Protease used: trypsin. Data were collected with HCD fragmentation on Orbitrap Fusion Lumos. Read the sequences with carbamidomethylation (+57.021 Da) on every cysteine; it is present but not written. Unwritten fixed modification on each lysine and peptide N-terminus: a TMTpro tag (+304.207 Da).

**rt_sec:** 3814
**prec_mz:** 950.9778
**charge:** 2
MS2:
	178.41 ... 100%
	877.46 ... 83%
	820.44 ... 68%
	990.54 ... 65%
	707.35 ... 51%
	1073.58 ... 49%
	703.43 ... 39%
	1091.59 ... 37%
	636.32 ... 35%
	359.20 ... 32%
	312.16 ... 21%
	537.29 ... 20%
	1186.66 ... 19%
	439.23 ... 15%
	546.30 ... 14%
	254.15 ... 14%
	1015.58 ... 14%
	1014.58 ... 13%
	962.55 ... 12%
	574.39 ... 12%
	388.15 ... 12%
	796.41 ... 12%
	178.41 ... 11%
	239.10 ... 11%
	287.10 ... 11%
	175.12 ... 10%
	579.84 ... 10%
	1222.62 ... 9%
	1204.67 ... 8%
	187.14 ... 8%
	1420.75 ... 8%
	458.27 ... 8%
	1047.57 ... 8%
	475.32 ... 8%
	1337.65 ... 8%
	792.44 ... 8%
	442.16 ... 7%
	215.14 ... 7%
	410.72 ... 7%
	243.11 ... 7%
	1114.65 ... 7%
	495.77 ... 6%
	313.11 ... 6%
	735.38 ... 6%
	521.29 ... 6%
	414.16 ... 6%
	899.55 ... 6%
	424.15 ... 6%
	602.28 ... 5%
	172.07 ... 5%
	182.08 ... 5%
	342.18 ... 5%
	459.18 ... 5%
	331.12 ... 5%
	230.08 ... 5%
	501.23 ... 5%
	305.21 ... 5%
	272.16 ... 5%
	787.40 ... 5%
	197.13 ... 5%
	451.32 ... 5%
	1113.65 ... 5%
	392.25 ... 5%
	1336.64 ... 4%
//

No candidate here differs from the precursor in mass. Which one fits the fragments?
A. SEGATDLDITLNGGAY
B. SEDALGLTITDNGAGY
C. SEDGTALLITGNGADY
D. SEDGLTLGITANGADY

Candidate B. The number of matched b and y ions is 4 for A, 12 for B, 6 for C and 4 for D.

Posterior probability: 0.99
Fragment ions: internal NG = 172.07; y_1 = 182.08; internal LT-CO = 187.14; internal LT-H2O = 197.13; internal LT = 215.14; internal DN = 230.08; y_2 = 239.10; internal NGA = 243.11; internal GLT-H2O = 254.15; internal GLT = 272.16; internal DNG = 287.10; cleaved tag = 305.21; internal TDN-H2O = 313.11; internal TDN = 331.12; internal TDNG = 388.15; b_1 = 392.25; b_2 = 521.29; b_3 = 636.32; b_4 = 707.35; a_5 = 792.44; b_5 = 820.44; b_6 = 877.46; a_7 = 962.55; b_7 = 990.54; b_8-H2O = 1073.58; b_8 = 1091.59; b_9-H2O = 1186.66; b_9 = 1204.67; b_11 = 1420.75